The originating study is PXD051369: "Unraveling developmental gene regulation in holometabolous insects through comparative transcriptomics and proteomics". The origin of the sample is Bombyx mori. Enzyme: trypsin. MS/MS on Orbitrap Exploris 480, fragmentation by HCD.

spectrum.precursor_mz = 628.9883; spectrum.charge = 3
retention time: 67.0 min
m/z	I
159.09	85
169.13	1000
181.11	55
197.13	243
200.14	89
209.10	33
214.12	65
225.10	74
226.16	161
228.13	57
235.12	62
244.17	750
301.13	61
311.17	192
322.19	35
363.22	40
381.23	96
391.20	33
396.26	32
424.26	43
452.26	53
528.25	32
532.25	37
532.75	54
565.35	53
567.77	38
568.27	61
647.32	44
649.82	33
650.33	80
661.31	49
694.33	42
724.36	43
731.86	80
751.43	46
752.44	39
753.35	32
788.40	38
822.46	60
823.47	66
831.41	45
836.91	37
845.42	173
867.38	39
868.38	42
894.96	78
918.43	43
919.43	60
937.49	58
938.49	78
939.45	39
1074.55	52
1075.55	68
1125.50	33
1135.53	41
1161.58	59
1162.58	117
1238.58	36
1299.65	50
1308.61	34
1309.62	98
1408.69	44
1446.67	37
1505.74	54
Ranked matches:
* PVNLYHSHDAWLAHPK (99%)
PTMs: none
Chemical formula: C88H125N25O22
Precursor mass error: -0.0 ppm
Share of listed intensity explained: 68%
From protein: Egg-specific protein (693022, Q17219)
Residues: 493-508
Taxon: Bombyx mori
Neutral mass: 1883.943 Da
Cleavage: one end was not made by the enzyme
Peak labels:
a2	169.13
y2	244.17
b2	197.13
b3	311.17
y2-H2O	226.16
y3	381.23
int. NL-CO	200.14
imm. W	159.09
int. HS	225.10
y9 M+1	1075.55
int. VN	214.12
int. HP	235.12
int. YH	301.13
y7	822.46
y10	1161.58
y8	937.49
int. NL	228.13
int. AH-CO	181.11
y4	452.26
y5	565.35
y9	1074.55
y6	751.43
b4	424.26
y3-H2O	363.22
b10++	567.77
b9++	532.25
int. LAH	322.19
int. AH	209.10
y11++	649.82
int. NLY	391.20
int. NLYH	528.25
a4	396.26